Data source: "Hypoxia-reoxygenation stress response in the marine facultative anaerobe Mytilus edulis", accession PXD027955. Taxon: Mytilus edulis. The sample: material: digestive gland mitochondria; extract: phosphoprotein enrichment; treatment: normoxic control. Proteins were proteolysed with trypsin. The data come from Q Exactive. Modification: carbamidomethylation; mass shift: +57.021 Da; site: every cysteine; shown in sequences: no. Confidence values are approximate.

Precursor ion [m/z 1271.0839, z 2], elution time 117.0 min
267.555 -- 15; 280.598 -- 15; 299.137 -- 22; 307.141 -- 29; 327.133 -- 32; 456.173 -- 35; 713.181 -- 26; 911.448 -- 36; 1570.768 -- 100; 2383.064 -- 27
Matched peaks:
a2: 299.137
y2: 307.141
b2: 327.133
b3: 456.173
y7: 911.448
y12: 1570.768
Sequence: YYEVTDEAPYVHYLSLYQCK - 0.90
Calculated monoisotopic mass: 2540.1570 Da
Precursor error: -1.5 ppm
Cleavages seen: 5 of 19
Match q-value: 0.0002
Protein's organism: Mytilus edulis
Observed mass: 2540.153 Da
Stretches of unproven order: V4-A8, P9-Y13, L14-Q18, C19-K20